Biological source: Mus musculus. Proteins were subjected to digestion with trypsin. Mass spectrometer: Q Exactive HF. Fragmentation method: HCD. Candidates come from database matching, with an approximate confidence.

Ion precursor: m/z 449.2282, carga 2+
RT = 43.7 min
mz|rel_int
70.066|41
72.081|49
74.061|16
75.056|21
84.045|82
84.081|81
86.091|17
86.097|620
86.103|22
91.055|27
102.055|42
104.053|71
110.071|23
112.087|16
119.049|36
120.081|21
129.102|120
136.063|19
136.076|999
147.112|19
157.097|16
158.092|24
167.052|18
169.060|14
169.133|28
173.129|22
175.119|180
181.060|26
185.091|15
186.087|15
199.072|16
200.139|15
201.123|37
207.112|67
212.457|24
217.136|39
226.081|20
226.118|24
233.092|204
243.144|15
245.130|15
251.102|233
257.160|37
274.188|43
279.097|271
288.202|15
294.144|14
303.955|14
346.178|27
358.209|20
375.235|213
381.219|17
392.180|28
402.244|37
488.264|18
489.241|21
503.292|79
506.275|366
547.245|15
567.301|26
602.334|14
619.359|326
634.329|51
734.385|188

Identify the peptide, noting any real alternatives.
YDIMTVR
Conf.: 99%

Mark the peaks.
72.08 imm V, 74.06 imm T, 86.10 imm L/I, 104.05 imm M, 112.09 imm R-NH3, 136.08 imm Y, 158.09 y1-NH3+, 173.13 TV-CO internal, 175.12 y1+, 201.12 TV internal, 245.13 y4-NH3++, 251.10 a2+, 257.16 y2-NH3+, 274.19 y2+, 279.10 b2+, 346.18 IMT internal, 358.21 y3-NH3+, 375.24 y3+, 392.18 b3+, 488.26 y4-H2O+, 506.28 y4+, 602.33 y5-NH3+, 619.36 y5+, 734.39 y6+

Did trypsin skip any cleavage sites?
Missed sites: 0.

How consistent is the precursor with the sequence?
The computed m/z is 449.2286; the error is therefore -0.8 ppm.

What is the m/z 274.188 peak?
The peak at m/z 274.188 is y2+: the last 2 residues (VR), charge 1+.